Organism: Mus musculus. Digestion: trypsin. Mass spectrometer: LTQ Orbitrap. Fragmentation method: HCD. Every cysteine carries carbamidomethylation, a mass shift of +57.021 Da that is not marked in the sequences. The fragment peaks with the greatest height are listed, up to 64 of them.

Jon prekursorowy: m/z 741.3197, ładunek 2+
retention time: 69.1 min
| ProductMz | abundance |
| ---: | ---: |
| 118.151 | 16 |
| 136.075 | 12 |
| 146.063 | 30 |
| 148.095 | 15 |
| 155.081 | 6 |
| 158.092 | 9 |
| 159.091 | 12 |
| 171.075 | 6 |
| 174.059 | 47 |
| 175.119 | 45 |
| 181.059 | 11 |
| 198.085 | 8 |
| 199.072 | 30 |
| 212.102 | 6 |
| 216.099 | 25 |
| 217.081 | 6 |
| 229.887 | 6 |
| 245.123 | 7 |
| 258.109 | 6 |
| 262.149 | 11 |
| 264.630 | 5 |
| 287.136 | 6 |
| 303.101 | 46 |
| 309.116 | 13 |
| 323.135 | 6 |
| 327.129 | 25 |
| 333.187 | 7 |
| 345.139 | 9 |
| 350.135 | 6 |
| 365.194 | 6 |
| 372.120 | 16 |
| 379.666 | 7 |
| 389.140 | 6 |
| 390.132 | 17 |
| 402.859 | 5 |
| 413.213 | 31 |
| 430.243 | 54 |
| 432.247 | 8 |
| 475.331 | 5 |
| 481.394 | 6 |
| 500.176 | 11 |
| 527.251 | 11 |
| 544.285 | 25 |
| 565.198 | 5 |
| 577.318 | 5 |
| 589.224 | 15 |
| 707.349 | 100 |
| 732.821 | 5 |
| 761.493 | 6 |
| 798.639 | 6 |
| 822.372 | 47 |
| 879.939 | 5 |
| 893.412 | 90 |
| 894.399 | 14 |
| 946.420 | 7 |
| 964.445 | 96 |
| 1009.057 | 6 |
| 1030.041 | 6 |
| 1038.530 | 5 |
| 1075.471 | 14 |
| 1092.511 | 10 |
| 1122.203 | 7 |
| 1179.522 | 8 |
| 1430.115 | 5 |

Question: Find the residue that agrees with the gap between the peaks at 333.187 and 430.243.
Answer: Observed 97.056, residue mass 97.053, matched to proline (P).

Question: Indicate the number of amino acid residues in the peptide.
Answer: Number of residues: 13.

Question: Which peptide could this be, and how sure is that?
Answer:
1) (ac)-MESQAADYNPASR | 99%

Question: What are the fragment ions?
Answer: {"175.12": "y_1", "262.15": "y_2", "333.19": "y_3", "430.24": "y_4", "544.29": "y_5", "707.35": "y_6", "822.37": "y_7", "893.41": "y_8", "964.45": "y_9", "1092.51": "y_10", "1179.52": "y_11", "174.06": "b_1", "303.10": "b_2", "390.13": "b_3", "589.22": "b_5", "158.09": "y_1-NH3", "245.12": "y_2-NH3", "413.21": "y_4-NH3", "527.25": "y_5-NH3", "946.42": "y_9-H2O", "1075.47": "y_10-NH3", "372.12": "b_3-H2O", "500.18": "b_4-H2O", "146.06": "a_1", "199.07": "internal ES-H2O", "212.10": "internal NP", "216.10": "internal SQ", "217.08": "internal ES", "258.11": "internal AAD", "287.14": "internal SQA", "327.13": "internal ESQ-H2O", "345.14": "internal ESQ", "350.14": "internal ADY", "136.08": "imm. Y"}

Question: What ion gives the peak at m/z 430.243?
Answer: The ion observed at m/z 430.243 is y_4. It represents the last 4 residues (PASR), charge 1+.

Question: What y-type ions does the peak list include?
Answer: y1, y2, y3, y4, y5, y6, y7, y8, y9, y10 and y11.